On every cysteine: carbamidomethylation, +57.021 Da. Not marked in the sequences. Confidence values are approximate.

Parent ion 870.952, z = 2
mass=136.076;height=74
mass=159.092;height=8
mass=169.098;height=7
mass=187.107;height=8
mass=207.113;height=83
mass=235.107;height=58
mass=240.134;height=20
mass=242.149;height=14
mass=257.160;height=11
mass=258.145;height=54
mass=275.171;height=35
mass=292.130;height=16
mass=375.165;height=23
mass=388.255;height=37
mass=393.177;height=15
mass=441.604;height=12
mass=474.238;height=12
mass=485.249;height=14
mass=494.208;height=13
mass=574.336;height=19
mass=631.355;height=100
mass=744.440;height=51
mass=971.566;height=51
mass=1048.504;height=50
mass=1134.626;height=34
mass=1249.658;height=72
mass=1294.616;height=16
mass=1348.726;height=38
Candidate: YAGTVDYNILGWLQK
Confidence: 99%
Elemental formula: C82H121N19O23
Calculated monoisotopic mass: 1739.8883 Da
Backbone bonds with an ion: 11 of 14
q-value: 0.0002
Taxon: Mus musculus
Neutral mass: 1739.889 Da
Order taken from the database: Y1-A2, N8-I9, Q14-K15
Peak assignments: 631.355 = y5; 207.113 = a2; 136.076 = immonium Y; 1249.658 = y10; 235.107 = b2; 258.145 = y2-NH3; 744.440 = y6; 971.566 = y8; 1348.726 = y11; 388.255 = y3; 275.171 = y2; 1134.626 = y9; 375.165 = b4-H2O; 574.336 = y4; 292.130 = b3; 393.177 = b4; 485.249 = int(GWLQ); 242.149 = int(LQ); 474.238 = b5-H2O; 257.160 = y2-H2O; 159.092 = immonium W

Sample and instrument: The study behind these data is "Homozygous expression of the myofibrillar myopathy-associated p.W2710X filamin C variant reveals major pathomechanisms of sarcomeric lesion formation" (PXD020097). Origin (species): Mus musculus. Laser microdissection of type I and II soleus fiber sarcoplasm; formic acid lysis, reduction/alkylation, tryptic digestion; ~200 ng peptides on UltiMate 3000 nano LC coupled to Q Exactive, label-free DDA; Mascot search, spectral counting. The sample: material: soleus muscle fiber sarcoplasm, laser-microdissected; extract: tryptic digest. Enzymatic digestion was performed using trypsin. What were the spectra measured on? Q Exactive.